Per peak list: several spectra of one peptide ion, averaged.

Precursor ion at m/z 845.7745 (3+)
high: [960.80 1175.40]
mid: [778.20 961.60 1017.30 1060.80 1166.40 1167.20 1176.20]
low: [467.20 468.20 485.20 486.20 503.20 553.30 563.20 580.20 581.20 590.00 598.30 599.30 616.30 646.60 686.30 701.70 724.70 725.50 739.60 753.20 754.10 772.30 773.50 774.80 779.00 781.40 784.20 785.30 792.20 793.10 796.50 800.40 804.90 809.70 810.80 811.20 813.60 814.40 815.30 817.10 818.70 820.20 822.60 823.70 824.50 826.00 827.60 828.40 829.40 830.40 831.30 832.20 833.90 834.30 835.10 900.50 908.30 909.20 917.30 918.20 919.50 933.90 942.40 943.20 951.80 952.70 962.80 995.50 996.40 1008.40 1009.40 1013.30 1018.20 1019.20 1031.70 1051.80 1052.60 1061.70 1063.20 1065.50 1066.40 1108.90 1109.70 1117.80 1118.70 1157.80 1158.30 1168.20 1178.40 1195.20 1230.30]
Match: SVDNSISQSIGGVILFHETLYQK (almost certain)
PTMs: none; Chemical formula: C113H179N29O37; Cleavages seen: 8 of 22; Source protein: Fructose-bisphosphate aldolase B (Aldob, P00884); Residues: 65-87; Protein's organism: Rattus norvegicus; Residues whose order the peaks leave open: S1-V2, S9-I10, G11-K23
Fragment assignments: 485.20 b5-H2O, 503.20 b5, 598.30 b6-H2O, 616.30 b6, 753.20 y13++, 809.70 y14++ or b16++, 814.40 b8-NH3, 831.30 b8, 917.30 y16++, 960.80 y17++, 1017.30 y18++, 1060.80 y19++, 1117.80 y20++, 1175.40 y21++

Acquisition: Sample organism: Rattus norvegicus. Fragmentation mode: CID. Fragment m/z values are accurate only to about 0.5.